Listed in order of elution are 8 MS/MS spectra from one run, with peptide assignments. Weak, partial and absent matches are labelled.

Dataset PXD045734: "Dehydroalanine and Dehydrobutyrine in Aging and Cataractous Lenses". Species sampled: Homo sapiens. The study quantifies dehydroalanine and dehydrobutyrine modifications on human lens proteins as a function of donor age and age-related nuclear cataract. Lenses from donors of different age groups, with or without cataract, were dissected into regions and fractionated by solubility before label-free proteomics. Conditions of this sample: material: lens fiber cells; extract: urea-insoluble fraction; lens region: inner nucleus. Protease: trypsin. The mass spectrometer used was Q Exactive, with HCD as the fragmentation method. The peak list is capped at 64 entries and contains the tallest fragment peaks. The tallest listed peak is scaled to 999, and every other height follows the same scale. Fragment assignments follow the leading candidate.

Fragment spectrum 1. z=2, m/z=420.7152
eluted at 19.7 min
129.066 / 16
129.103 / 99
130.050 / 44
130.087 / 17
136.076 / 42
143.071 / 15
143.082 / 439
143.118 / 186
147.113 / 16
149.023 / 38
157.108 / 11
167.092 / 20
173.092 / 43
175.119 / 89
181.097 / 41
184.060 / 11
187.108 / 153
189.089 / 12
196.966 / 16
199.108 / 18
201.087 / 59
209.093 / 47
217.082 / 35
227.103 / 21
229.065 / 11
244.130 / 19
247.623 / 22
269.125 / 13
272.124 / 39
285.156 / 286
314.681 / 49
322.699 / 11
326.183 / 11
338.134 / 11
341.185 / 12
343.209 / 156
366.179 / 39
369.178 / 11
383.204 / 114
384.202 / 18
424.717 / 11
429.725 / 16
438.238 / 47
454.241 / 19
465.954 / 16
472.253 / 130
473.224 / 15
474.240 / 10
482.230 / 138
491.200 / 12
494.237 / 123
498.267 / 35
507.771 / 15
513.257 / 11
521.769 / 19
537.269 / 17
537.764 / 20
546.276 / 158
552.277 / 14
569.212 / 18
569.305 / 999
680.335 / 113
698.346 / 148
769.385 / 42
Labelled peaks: 143.082 = b2; 173.092 = internal AE-CO; 187.108 = y2; 199.108 = internal EP-CO; 201.087 = internal AE; 209.093 = internal EP-H2O; 227.103 = internal EP; 244.130 = a3; 272.124 = b3; 285.156 = y5++; 326.183 = y3-NH3; 343.209 = y3; 369.178 = b4; 383.204 = internal PER; 454.241 = y4-H2O; 472.253 = y4; 552.277 = y5-NH3; 569.305 = y5; 680.335 = y6-H2O; 698.346 = y6; 769.385 = y7
Possible peptides:
1. AAEPERPA	99%

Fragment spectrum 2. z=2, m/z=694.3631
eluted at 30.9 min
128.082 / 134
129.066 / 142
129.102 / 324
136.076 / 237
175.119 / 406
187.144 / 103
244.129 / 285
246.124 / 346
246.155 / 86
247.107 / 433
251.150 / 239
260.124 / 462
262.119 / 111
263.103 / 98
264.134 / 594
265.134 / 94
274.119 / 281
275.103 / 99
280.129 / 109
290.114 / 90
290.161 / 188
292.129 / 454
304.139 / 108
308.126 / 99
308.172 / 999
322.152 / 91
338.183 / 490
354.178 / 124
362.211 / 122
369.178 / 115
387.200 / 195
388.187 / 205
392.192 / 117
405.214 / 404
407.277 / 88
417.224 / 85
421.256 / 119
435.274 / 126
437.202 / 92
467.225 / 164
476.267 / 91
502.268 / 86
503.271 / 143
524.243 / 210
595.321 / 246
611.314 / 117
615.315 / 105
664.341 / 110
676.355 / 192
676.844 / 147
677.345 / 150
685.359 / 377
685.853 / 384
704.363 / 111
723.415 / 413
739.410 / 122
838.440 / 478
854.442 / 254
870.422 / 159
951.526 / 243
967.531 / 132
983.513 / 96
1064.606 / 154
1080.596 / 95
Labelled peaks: 136.076 = immonium Y; 175.119 = y1; 264.134 = a2; 274.119 = b2-H2O; 275.103 = b2-NH3; 292.129 = b2; 338.183 = y2; 387.200 = b3-H2O; 388.187 = b3-NH3; 405.214 = b3; 685.359 = precursor-H2O++; 685.853 = precursor-NH3++; 870.422 = y6; 983.513 = y7
Possible peptides:
1. QYLLRPQEYR, carrying a sodium ion in place of a proton (+21.982 Da) at an undetermined site	90%

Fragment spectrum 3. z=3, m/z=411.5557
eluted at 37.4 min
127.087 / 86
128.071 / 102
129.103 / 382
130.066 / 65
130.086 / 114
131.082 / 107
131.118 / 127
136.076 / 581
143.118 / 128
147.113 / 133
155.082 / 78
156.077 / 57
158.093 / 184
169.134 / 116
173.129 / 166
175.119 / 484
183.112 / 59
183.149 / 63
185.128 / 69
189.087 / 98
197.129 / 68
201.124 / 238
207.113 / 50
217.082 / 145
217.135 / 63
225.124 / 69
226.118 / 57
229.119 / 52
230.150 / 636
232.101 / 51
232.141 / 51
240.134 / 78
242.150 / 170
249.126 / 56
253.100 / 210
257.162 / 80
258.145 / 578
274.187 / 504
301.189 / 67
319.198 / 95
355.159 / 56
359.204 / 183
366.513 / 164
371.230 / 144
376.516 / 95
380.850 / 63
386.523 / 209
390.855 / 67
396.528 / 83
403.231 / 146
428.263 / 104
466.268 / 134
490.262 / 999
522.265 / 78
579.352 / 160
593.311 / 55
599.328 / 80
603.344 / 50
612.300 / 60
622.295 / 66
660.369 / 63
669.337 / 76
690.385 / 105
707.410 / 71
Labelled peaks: 131.082 = a1; 158.093 = y1-NH3; 173.129 = internal IS-CO; 175.119 = y1; 183.112 = internal IS-H2O; 189.087 = internal SE-CO; 201.124 = internal IS; 217.082 = internal SE; 229.119 = internal LD; 230.150 = a2; 240.134 = b2-H2O; 257.162 = y2-NH3; 258.145 = b2; 274.187 = y2; 371.230 = b3; 403.231 = y3; 490.262 = y4; 603.344 = y5; 612.300 = b6-H2O; 660.369 = y6
Possible peptides:
1. (+57.02)-TVLDSGISEVR	65%

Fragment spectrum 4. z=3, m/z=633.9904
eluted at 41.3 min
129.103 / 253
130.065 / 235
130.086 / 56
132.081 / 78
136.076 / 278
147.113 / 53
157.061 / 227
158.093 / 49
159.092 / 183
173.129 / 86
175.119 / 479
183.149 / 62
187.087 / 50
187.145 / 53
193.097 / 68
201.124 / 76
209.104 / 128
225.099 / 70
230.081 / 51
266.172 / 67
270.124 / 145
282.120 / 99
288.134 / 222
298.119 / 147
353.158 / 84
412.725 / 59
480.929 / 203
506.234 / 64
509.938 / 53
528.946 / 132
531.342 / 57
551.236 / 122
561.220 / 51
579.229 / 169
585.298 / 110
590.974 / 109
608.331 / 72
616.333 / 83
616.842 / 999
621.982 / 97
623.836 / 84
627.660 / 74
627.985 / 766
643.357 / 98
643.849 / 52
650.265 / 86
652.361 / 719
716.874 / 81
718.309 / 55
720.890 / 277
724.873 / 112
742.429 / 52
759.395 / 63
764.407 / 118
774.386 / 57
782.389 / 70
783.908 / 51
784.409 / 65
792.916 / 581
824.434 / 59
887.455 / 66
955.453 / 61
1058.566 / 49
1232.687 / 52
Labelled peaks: 158.093 = y1-NH3; 159.092 = immonium W; 173.129 = internal SI-CO; 175.119 = y1; 201.124 = internal SI; 209.104 = internal HA; 225.099 = internal SH; 266.172 = y4++; 282.120 = internal GSH; 288.134 = a2; 298.119 = b2-H2O; 353.158 = internal GSHA; 509.938 = y13+++; 528.946 = y14+++; 531.342 = y4; 579.229 = b5-H2O; 590.974 = y15+++; 608.331 = y10-NH3++; 616.842 = y10++; 627.985 = precursor-H2O+++; 643.357 = y5-NH3; 643.849 = y11-NH3++; 650.265 = b6-H2O; 652.361 = y11++; 720.890 = y12++; 742.429 = y6-NH3; 764.407 = y13++; 783.908 = y14-H2O++; 784.409 = y14-NH3++; 792.916 = y14++; 1232.687 = y10
Possible peptides:
1. EWGSHAPTFQVQ(+0.98)SIRR	80%
2. EWGSHAPTFQ(+0.98)VQSIRR	5%
Positional isomers that this scan does not fully resolve.

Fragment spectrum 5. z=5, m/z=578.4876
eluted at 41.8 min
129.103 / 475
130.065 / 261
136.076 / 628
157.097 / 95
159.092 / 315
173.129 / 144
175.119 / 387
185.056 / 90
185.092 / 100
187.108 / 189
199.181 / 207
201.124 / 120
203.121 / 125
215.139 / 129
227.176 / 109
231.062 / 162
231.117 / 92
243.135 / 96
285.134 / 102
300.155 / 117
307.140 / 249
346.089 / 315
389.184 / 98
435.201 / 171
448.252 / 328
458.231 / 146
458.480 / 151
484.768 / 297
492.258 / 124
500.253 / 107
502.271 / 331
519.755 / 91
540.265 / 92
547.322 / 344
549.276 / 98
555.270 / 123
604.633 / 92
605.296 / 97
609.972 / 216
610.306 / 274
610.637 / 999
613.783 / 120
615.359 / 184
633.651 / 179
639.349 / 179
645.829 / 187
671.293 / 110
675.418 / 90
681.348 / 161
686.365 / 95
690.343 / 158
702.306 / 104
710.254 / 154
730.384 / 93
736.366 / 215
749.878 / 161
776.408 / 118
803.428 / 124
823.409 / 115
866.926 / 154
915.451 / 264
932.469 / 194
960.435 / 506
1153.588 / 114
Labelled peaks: 136.076 = immonium Y; 157.097 = internal PS-CO; 175.119 = y1; 185.092 = internal PS; 187.108 = internal VS; 199.181 = internal II-CO; 215.139 = internal EI-CO; 227.176 = internal II; 231.062 = internal DD; 243.135 = internal EI; 285.134 = internal FH; 346.089 = internal DDD; 389.184 = b3; 448.252 = y4; 500.253 = y13+++; 502.271 = b4; 547.322 = y5; 549.276 = y14+++; 610.637 = y16+++; 613.783 = b11-NH3++; 615.359 = b5; 645.829 = y11++; 675.418 = y6; 681.348 = y12++; 730.384 = b6; 749.878 = y13++; 823.409 = y14++; 866.926 = y15++; 915.451 = y16++; 960.435 = b8; 1153.588 = y10
Possible peptides:
1. KMEIIDDDVPSFHAHGYQ(+0.98)EKVSSVR	90%

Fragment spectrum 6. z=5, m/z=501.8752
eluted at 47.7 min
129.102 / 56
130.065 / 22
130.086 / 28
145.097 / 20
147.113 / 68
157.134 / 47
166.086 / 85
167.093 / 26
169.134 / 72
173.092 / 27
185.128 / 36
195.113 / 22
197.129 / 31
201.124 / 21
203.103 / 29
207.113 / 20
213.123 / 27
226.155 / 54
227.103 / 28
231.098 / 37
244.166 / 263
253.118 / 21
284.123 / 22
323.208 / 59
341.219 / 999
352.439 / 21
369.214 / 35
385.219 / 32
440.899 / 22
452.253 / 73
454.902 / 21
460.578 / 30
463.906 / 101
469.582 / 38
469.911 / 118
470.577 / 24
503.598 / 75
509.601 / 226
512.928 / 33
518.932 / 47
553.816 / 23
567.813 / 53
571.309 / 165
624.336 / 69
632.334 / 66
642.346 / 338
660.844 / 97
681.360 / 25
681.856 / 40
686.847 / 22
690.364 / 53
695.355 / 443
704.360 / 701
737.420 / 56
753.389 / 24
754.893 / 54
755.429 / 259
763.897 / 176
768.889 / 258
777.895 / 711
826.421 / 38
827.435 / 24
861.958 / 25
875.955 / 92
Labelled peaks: 129.102 = y1-H2O; 130.086 = y1-NH3; 145.097 = internal AT-CO; 147.113 = y1; 157.134 = internal LA-CO; 169.134 = internal PV-CO; 173.092 = internal AT; 185.128 = internal LA; 195.113 = internal PP; 197.129 = internal PV; 203.103 = internal TE-CO; 226.155 = y2-H2O; 227.103 = internal EP; 231.098 = internal TE; 244.166 = y2; 323.208 = y3-H2O; 341.219 = y3; 369.214 = y7-H2O++; 385.219 = b3; 440.899 = b10+++; 452.253 = y4-H2O; 469.911 = b11+++; 518.932 = b12+++; 567.813 = b8++; 571.309 = y5; 624.336 = y6-H2O; 632.334 = b9++; 642.346 = y6; 660.844 = b10++; 695.355 = b11-H2O++; 704.360 = b11++; 737.420 = y7-H2O; 755.429 = y7; 768.889 = b12-H2O++; 777.895 = b12++; 826.421 = b13++; 875.955 = b14++
Possible peptides:
1. LRDK(+57.02)QWHLEGSFPVLATEPPK	40%
2. LRDKQWH(+57.02)LEGSFPVLATEPPK	25%
Positional isomers that this scan does not fully resolve.

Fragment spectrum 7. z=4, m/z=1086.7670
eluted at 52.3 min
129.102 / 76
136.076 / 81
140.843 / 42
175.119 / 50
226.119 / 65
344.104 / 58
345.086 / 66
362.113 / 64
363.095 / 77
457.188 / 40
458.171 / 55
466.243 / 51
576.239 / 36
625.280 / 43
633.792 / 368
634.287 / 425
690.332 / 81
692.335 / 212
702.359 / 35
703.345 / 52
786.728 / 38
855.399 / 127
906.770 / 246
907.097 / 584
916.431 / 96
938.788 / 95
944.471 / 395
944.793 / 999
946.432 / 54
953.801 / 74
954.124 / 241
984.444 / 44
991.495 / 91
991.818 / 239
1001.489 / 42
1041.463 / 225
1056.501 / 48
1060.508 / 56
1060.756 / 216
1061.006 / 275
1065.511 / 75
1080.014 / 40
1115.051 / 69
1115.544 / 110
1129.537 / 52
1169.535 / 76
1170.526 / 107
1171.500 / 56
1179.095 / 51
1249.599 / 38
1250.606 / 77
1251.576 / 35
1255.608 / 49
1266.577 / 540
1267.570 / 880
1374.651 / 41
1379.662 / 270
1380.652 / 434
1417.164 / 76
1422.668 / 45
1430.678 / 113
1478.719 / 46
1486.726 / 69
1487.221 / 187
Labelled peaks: 136.076 = immonium Y; 175.119 = y1; 344.104 = b3-H2O; 345.086 = b3-NH3; 362.113 = b3; 457.188 = b4-H2O; 458.171 = b4-NH3; 466.243 = y3; 625.280 = y10-NH3++; 633.792 = y10++; 690.332 = y11++; 692.335 = y5; 855.399 = y6; 946.432 = b8; 984.444 = y7; 1041.463 = y8; 1060.508 = b18++; 1169.535 = y9; 1266.577 = y10; 1379.662 = y11
Possible peptides:
1. C(+57.02)NSIK(+58.01)VEGGTWAVYERPNFAGYMYILPQGEYPEYQR	25%

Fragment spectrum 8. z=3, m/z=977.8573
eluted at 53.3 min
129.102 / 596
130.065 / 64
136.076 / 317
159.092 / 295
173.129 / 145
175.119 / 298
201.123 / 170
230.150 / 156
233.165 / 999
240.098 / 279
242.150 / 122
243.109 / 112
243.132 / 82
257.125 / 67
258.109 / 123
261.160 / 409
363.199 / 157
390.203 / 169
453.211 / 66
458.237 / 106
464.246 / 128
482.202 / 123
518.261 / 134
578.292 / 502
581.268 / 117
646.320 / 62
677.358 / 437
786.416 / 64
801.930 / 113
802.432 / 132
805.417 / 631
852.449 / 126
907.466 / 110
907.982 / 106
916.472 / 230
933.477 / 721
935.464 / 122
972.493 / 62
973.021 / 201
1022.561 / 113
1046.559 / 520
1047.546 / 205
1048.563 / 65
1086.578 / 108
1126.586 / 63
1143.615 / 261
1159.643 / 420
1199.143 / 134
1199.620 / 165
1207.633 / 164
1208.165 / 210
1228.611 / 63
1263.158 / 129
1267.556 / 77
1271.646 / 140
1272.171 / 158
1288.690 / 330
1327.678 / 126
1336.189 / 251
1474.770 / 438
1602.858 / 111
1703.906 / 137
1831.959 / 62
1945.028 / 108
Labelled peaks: 159.092 = immonium W; 175.119 = y1; 230.150 = internal TK; 233.165 = a2; 240.098 = internal EQ-H2O; 242.150 = internal LQ; 243.109 = internal QN; 243.132 = internal LE; 257.125 = internal QQ; 258.109 = internal EQ; 261.160 = b2; 390.203 = b3; 518.261 = b4; 646.320 = b5; 801.930 = y13++; 802.432 = y13++ 13C; 852.449 = y14++; 907.466 = y15-H2O++; 907.982 = y15-NH3++; 916.472 = y15++; 973.021 = y16++; 1022.561 = y17++; 1046.559 = y9; 1086.578 = y18++; 1143.615 = y19++; 1159.643 = y10; 1199.143 = y20-NH3++; 1207.633 = y20++; 1228.611 = b10; 1263.158 = y21-NH3++; 1271.646 = y21++; 1288.690 = y11; 1327.678 = y22-NH3++; 1336.189 = y22++; 1474.770 = y12; 1602.858 = y13; 1703.906 = y14; 1831.959 = y15; 1945.028 = y16
Possible peptides:
1. FLEQQNQVLQTKWELLQQMNVGTR	90%